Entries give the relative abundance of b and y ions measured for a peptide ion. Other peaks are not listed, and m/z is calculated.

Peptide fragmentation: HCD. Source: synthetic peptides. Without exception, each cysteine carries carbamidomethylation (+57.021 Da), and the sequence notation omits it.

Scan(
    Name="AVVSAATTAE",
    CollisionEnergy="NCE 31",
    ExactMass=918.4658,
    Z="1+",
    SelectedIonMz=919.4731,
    masses=np.array([148.060, 171.113, 219.098, 270.181, 320.145, 357.213, 421.193, 428.250, 499.287, 600.335, 701.383]),
    heights=np.array([79, 363, 261, 488, 193, 363, 272, 738, 999, 318, 136]),
    assignment=["y(1)", "b(2)", "y(2)", "b(3)", "y(3)", "b(4)", "y(4)", "b(5)", "b(6)", "b(7)", "b(8)"]
)

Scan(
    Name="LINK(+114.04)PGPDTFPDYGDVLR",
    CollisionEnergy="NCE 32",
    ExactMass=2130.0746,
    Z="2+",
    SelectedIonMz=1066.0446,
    masses=np.array([175.119, 227.175, 288.203, 341.218, 387.271, 502.298, 559.320, 583.356, 697.833, 722.383, 737.430, 774.870, 837.410, 895.939, 934.463, 1081.531, 1182.579, 1197.626, 1297.606, 1394.659, 1451.680, 1548.733]),
    heights=np.array([40, 80, 10, 60, 110, 10, 30, 190, 20, 330, 10, 220, 20, 110, 320, 90, 210, 10, 20, 110, 150, 999]),
    assignment=["y(1)", "b(2)", "y(2)", "b(3)", "y(3)", "y(4)", "y(5)", "b(4)", "y(12)^2", "y(6)", "b(6)", "y(14)^2", "y(7)", "y(15)^2", "y(8)", "y(9)", "y(10)", "b(10)", "y(11)", "y(12)", "y(13)", "y(14)"]
)

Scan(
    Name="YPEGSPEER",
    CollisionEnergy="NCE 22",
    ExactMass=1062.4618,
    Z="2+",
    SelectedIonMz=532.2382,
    masses=np.array([175.119, 261.123, 265.632, 304.162, 390.166, 402.180, 447.187, 450.707, 530.257, 534.219, 617.289, 674.310, 760.315, 803.353, 889.357, 900.406]),
    heights=np.array([20, 130, 30, 100, 100, 30, 20, 999, 120, 60, 20, 170, 60, 220, 20, 60]),
    assignment=["y(1)", "b(2)", "y(4)^2", "y(2)", "b(3)", "y(7)^2", "b(4)", "y(8)^2", "y(4)", "b(5)", "y(5)", "y(6)", "b(7)", "y(7)", "b(8)", "y(8)"]
)

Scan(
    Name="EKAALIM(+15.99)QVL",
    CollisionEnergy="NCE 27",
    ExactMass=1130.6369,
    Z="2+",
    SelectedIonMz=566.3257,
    masses=np.array([132.102, 231.170, 258.145, 329.182, 359.229, 387.215, 400.219, 451.244, 500.778, 506.264, 513.303, 619.348, 626.387, 732.432, 773.423, 901.481, 1000.550]),
    heights=np.array([490, 360, 140, 100, 130, 230, 120, 549, 330, 470, 260, 130, 549, 50, 440, 999, 310]),
    assignment=["y(1)", "y(2)", "b(2)", "b(3)", "y(3)", "b(7)^2", "b(4)", "b(8)^2", "b(9)^2", "y(4)", "b(5)", "y(5)", "b(6)", "y(6)", "b(7)", "b(8)", "b(9)"]
)

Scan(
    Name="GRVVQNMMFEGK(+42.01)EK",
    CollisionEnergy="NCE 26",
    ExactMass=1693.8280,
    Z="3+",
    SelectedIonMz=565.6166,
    masses=np.array([147.113, 270.666, 276.155, 327.688, 390.200, 393.208, 412.267, 446.261, 455.721, 458.728, 503.282, 532.262, 540.325, 632.325, 654.368, 779.393, 785.409, 910.434, 916.449, 1041.474, 1063.518, 1155.517]),
    heights=np.array([30, 10, 10, 100, 140, 210, 40, 10, 50, 50, 290, 10, 100, 350, 500, 999, 460, 539, 210, 60, 30, 40]),
    assignment=["y(1)", "b(5)^2", "y(2)", "b(6)^2", "y(6)^2", "b(7)^2", "b(4)", "y(3)", "y(7)^2", "b(8)^2", "y(4)", "b(9)^2", "b(5)", "y(5)", "b(6)", "y(6)", "b(7)", "y(7)", "b(8)", "y(8)", "b(9)", "y(9)"]
)

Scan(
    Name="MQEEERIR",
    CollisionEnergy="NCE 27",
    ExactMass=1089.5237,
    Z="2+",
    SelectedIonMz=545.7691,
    masses=np.array([175.119, 260.106, 287.177, 288.203, 351.698, 389.149, 416.220, 444.304, 480.249, 518.192, 573.347, 647.234, 702.389, 803.335, 831.432, 916.419]),
    heights=np.array([999, 789, 340, 150, 589, 290, 200, 579, 539, 230, 420, 190, 180, 350, 370, 619]),
    assignment=["y(1)", "b(2)", "y(4)^2", "y(2)", "y(5)^2", "b(3)", "y(6)^2", "y(3)", "y(7)^2", "b(4)", "y(4)", "b(5)", "y(5)", "b(6)", "y(6)", "b(7)"]
)

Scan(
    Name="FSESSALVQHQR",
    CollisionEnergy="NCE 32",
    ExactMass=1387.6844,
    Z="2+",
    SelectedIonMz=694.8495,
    masses=np.array([175.119, 235.108, 303.178, 364.150, 390.727, 426.246, 440.236, 451.182, 469.762, 513.278, 538.214, 568.295, 577.799, 609.251, 621.315, 667.363, 722.336, 780.448, 821.404, 851.485, 938.517, 949.463, 1025.549, 1086.521, 1154.591, 1214.580, 1241.623]),
    heights=np.array([160, 330, 250, 110, 80, 70, 509, 70, 150, 290, 20, 949, 270, 50, 430, 999, 60, 859, 20, 709, 779, 10, 909, 50, 410, 30, 180]),
    assignment=["y(1)", "b(2)", "y(2)", "b(3)", "y(6)^2", "y(7)^2", "y(3)", "b(4)", "y(8)^2", "y(9)^2", "b(5)", "y(4)", "y(10)^2", "b(6)", "y(11)^2", "y(5)", "b(7)", "y(6)", "b(8)", "y(7)", "y(8)", "b(9)", "y(9)", "b(10)", "y(10)", "b(11)", "y(11)"]
)

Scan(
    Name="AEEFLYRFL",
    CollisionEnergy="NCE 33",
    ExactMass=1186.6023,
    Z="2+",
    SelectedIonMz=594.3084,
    masses=np.array([132.102, 201.087, 279.170, 330.130, 356.213, 435.271, 477.198, 590.282, 598.335, 711.419, 858.487, 909.446, 987.530, 1116.572]),
    heights=np.array([30, 859, 80, 310, 30, 280, 60, 10, 999, 799, 819, 70, 789, 40]),
    assignment=["y(1)", "b(2)", "y(2)", "b(3)", "y(5)^2", "y(3)", "b(4)", "b(5)", "y(4)", "y(5)", "y(6)", "b(7)", "y(7)", "y(8)"]
)

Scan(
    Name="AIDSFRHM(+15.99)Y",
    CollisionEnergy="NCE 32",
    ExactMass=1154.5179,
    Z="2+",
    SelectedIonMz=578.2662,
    masses=np.array([182.081, 185.128, 300.155, 329.117, 385.176, 387.187, 414.212, 428.692, 466.175, 486.206, 487.729, 534.256, 542.748, 622.277, 690.357, 769.345, 827.416, 856.377, 971.404, 974.451, 1084.488]),
    heights=np.array([149, 393, 149, 128, 21, 32, 181, 149, 74, 255, 128, 11, 170, 96, 191, 128, 255, 308, 999, 21, 32]),
    assignment=["y(1)", "b(2)", "b(3)", "y(2)", "y(5)^2", "b(4)", "b(7)^2", "y(6)^2", "y(3)", "y(7)^2", "b(8)^2", "b(5)", "y(8)^2", "y(4)", "b(6)", "y(5)", "b(7)", "y(6)", "y(7)", "b(8)", "y(8)"]
)